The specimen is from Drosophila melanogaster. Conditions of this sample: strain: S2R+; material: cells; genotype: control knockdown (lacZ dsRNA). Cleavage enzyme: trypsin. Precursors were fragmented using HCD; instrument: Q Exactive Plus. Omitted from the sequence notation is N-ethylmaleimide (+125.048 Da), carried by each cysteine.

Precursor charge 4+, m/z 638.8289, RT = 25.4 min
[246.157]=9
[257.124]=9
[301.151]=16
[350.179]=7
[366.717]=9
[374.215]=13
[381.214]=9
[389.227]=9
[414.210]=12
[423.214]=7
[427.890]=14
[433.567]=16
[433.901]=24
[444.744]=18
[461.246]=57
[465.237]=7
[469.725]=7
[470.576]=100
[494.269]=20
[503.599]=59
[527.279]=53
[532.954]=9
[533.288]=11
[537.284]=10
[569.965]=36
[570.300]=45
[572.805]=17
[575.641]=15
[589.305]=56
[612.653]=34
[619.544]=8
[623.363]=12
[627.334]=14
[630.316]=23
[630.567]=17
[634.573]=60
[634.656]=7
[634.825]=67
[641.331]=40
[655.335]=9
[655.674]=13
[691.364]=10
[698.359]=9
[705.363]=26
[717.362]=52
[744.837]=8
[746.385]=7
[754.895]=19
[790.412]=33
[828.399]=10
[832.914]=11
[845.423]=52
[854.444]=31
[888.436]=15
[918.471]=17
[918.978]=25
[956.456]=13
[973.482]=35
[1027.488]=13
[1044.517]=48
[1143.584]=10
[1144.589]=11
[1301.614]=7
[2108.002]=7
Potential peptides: {"RLPQQHQGQAHQVAQQQQSQAR": "99%"}
Modified residues: none
Formula: C104H170N42O34
Calculated mass: 2551.2865 Da
Mass error: +0.0 ppm
Share of listed intensity explained: 82%
Bond coverage: 14 of 21
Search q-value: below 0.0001
Neutral mass: 2551.286 Da
Order taken from the database: R1-Q5, H6-Q7, G8-Q9, A21-R22
Assignments: 246.157 is y2 | 257.124 is internal-QQ | 350.179 is y6-18^2 | 374.215 is y3 | 414.210 is y7-18^2 | 423.214 is y7^2 | 427.890 is b11^3 | 444.744 is b7^2 | 461.246 is y4 | 470.576 is b12^3 | 503.599 is b13^3 | 527.279 is b14^3 | 537.284 is b9^2 | 569.965 is b15^3 | 570.300 is b15^3 13C | 572.805 is b10^2 | 589.305 is y5 | 612.653 is b16^3 | 623.363 is b5 | 634.573 is parent-17^4 | 634.825 is parent-17^4 13C | 641.331 is b11^2 | 655.335 is b17^3 | 655.674 is b17^3 13C | 705.363 is b12^2 | 717.362 is y6 | 746.385 is b13-17^2 | 754.895 is b13^2 | 790.412 is b14^2 | 828.399 is y7-17 | 832.914 is y15^2 | 845.423 is y7 | 854.444 is b15^2 | 888.436 is y16-17^2 | 918.471 is b16^2 | 918.978 is b16^2 13C | 956.456 is y8-17 | 973.482 is y8 | 1027.488 is y9-17 | 1044.517 is y9 | 1143.584 is y10 | 1144.589 is b10